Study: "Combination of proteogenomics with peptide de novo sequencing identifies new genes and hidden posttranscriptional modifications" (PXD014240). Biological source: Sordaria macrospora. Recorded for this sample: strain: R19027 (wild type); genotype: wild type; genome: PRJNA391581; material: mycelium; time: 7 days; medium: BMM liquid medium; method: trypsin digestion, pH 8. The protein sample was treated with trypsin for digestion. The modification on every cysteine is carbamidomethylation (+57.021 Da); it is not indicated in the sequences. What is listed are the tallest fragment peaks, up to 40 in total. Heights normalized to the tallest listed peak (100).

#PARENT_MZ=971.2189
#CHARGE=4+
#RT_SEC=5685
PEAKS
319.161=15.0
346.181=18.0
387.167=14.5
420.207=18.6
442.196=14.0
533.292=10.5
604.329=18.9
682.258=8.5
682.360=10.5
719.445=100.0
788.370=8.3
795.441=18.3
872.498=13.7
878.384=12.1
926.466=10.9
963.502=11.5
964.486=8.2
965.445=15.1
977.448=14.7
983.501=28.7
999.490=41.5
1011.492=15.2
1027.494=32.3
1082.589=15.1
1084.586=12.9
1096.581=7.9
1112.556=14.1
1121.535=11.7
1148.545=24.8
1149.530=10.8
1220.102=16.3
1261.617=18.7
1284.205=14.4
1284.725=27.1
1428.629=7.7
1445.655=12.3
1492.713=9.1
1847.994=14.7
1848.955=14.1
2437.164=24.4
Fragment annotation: y6 788.370; y9 1027.494; y13 1428.629; y22 2437.164; b6 682.360; b7 795.441; b8 926.466; b9 983.501; b10 1096.581; b13 1445.655; y9-CH4SO 963.502; y14-CH4SO 1492.713; b18-H2O²⁺ 977.448
Likeliest peptide: LARDPEIMGIM[Oxidation]SDPVMQAILQQAQSDPAALSEHM[Oxidation]R
Reliability: 0.75
Other candidates: LARDPEIMGIMSDPVM[Oxidation]QAILQQAQSDPAALSEHM[Oxidation]R (confidence 0.10)
Too few site-determining ions to place the modification firmly.
Taxon: Sordaria macrospora